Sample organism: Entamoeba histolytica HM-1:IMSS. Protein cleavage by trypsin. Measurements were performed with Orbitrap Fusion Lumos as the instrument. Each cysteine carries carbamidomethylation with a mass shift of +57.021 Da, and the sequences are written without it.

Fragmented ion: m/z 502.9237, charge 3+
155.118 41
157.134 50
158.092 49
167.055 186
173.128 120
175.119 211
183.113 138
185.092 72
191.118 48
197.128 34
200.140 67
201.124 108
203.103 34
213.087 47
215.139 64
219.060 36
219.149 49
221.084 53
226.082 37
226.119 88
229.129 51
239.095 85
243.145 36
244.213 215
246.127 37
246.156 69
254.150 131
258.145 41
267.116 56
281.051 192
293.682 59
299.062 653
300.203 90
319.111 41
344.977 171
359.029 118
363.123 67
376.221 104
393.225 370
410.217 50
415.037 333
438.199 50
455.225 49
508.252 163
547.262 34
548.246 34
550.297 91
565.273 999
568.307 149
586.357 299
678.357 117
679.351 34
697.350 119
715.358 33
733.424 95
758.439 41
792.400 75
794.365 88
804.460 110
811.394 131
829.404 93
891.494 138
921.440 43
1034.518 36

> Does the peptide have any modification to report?
No reportable modification.

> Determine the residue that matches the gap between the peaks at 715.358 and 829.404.
A residue mass of 114.043, that of asparagine (N), matches the observed gap of 114.046.

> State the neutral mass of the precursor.
Taking the proton mass 1.00728 off the m/z and then multiplying by 3 gives 1505.749 Da.

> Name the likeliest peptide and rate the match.
ETNKLENIGDFAR (near certain, 99%)

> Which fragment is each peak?
158.09 is y1-NH3, 175.12 is y1, 203.10 is a2, 213.09 is b2-H2O, 229.13 is y2-NH3, 246.16 is y2, 393.23 is y3, 455.23 is b4-H2O, 508.25 is y4, 547.26 is y5-H2O, 548.25 is y5-NH3, 565.27 is y5, 568.31 is b5-H2O, 678.36 is y6, 697.35 is b6-H2O, 715.36 is b6, 792.40 is y7, 811.39 is b7-H2O, 829.40 is b7, 921.44 is y8, 1034.52 is y9

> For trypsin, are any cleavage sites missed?
Uncut after K4; total 1.

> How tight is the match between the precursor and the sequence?
Theoretical m/z 502.9231; mass error +1.2 ppm.

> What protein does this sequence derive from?
Actin, putative (EHI_163580, C4M3T9), residues 38 to 50.